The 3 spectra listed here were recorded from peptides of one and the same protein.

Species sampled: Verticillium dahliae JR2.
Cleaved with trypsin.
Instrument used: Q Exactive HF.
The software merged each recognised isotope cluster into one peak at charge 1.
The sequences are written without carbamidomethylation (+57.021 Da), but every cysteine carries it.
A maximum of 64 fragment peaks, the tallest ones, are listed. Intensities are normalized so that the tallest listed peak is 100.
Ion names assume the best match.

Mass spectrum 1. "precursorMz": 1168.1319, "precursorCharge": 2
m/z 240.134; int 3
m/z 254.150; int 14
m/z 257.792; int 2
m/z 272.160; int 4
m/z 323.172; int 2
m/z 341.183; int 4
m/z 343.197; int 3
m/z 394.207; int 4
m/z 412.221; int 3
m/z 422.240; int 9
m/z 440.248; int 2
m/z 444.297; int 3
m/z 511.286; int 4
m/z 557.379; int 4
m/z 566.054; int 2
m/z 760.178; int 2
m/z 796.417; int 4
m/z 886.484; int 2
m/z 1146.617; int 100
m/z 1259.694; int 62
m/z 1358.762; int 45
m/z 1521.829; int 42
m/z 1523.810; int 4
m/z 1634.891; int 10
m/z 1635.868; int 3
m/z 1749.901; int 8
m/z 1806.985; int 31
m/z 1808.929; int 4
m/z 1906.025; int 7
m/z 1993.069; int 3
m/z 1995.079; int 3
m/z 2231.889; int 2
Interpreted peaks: 444.297 (y4); 557.379 (y5 +L); 886.484 (y8 +AEE); 1146.617 (y10 +PY); 1259.694 (y11 +L); 1358.762 (y12 +V); 1521.829 (y13 +Y); 1634.891 (y14 +L); 1806.985 (y16 +GD); 1906.025 (y17 +V); 1993.069 (y18 +S); 272.160 (b3 +ATV); 343.197 (b4 +A); 254.150 (b3-H2O); 412.221 (b5-H2O); 511.286 (b6-H2O); 796.417 (b9-H2O)
Best match: ATVASVGDLYVLPYAEELGLRV
How sure: confident
Could also be: none close

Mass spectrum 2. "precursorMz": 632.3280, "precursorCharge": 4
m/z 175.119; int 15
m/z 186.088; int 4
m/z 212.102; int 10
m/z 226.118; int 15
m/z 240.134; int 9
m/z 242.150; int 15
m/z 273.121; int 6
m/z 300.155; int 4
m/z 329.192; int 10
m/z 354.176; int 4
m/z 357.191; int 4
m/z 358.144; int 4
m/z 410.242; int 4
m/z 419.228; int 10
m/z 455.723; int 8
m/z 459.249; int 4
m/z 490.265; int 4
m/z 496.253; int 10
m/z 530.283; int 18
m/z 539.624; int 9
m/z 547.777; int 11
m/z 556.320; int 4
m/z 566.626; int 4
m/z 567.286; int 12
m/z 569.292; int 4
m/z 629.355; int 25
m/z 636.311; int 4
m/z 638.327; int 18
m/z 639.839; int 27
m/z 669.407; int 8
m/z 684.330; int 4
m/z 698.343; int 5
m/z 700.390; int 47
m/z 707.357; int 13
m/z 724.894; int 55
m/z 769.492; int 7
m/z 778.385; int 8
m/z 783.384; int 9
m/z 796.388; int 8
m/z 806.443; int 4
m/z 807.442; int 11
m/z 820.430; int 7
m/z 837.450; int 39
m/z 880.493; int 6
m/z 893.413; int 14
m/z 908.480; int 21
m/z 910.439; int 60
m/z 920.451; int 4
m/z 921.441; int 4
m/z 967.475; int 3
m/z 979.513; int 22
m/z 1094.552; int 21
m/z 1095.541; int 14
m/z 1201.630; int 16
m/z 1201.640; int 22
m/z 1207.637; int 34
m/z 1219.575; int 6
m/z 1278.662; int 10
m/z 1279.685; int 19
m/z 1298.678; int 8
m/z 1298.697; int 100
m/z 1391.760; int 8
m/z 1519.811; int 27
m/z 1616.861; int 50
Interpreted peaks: 175.119 (y1 +R); 459.249 (y3 +FH); 530.283 (y4 +A); 629.355 (y5 +V); 700.390 (y6 +A); 837.450 (y7 +H); 419.228 (y7(2+)); 908.480 (y8 +A); 979.513 (y9 +A); 490.265 (y9(2+)); 1094.552 (y10 +D); 547.777 (y10(2+)); 1207.637 (y11 +L); 1278.662 (y12 +A); 639.839 (y12(2+)); 1391.760 (y13 +L); 724.894 (y14(2+) +G); 1519.811 (y15 +A); 1616.861 (y16 +P); 539.624 (y16(3+)); 240.134 (b2 +(-17.03)-QK); 496.253 (b4 +QQ); 567.286 (b5 +A); 638.327 (b6 +A); 796.388 (b8 +SA); 910.439 (b9 +N); 455.723 (b9(2+)); 820.430 (y7-NH3); 707.357 (b7-H2O); 354.176 (b7-H2O(2+)); 778.385 (b8-H2O); 893.413 (b9-NH3); 186.088 (int AN); 212.102 (int NP); 226.118 (int PAG); 242.150 (int AGL); 273.121 (int SAN); 300.155 (int ALD); 410.242 (int PAGLA)
Best match: (-17.03)-QKQQAASANPAGLALDAAHAVAFHR
How sure: confident
Could also be: none close

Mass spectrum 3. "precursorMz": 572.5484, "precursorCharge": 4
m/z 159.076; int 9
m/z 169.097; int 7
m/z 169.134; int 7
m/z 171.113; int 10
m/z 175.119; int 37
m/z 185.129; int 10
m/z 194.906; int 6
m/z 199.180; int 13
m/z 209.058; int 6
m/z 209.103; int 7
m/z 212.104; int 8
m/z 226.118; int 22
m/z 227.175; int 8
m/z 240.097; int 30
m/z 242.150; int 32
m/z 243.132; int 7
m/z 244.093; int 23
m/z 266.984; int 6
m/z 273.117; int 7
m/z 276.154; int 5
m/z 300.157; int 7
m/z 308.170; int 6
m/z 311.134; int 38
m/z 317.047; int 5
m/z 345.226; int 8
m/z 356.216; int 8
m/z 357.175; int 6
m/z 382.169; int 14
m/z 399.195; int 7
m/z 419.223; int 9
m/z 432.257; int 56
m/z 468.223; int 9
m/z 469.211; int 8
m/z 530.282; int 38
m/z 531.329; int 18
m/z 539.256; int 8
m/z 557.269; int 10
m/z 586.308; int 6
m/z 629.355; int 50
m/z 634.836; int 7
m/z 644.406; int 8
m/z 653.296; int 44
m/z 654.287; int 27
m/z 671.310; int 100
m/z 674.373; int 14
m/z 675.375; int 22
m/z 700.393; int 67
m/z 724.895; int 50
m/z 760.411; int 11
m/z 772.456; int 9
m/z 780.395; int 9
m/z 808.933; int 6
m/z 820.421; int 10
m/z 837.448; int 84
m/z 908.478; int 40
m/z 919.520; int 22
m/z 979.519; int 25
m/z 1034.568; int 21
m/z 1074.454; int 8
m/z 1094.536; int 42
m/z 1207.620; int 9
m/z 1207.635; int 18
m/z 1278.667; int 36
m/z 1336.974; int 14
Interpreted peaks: 175.119 (y1 +R); 530.282 (y4 +AFH); 629.355 (y5 +V); 700.393 (y6 +A); 837.448 (y7 +H); 419.223 (y7(2+)); 908.478 (y8 +A); 979.519 (y9 +A); 1094.536 (y10 +D); 1207.635 (y11 +L); 1278.667 (y12 +A); 724.895 (y14(2+) +GL); 760.411 (y15(2+) +A); 808.933 (y16(2+) +P); 399.195 (b4); 557.269 (b6 +SA); 671.310 (b7 +N); 820.421 (y7-NH3); 240.097 (b2-NH3); 311.134 (b3-NH3); 382.169 (b4-NH3); 468.223 (b5-H2O); 469.211 (b5-NH3); 539.256 (b6-H2O); 653.296 (b7-H2O); 654.287 (b7-NH3); 159.076 (int AS); 169.097 (int PA); 171.113 (int GL); 185.129 (int LA); 209.103 (int AH); 212.104 (int NP); 226.118 (int PAG); 242.150 (int AGL); 273.117 (int SAN); 300.157 (int ALD); 308.170 (int HAV)
Best match: QQAASANPAGLALDAAHAVAFHR
How sure: confident
Could also be: none close

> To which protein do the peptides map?
Cytochrome b-c1 complex subunit 2, mitochondrial (BJF96_g4910, A0A2J8D2Q4).

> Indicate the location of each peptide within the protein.
QKQQAASANPAGLALDAAHAVAFHR (159-183), QQAASANPAGLALDAAHAVAFHR (161-183), ATVASVGDLYVLPYAEELGLRV (437-458).

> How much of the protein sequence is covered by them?
The coverage comes to 47 of 458 residues, or 10%.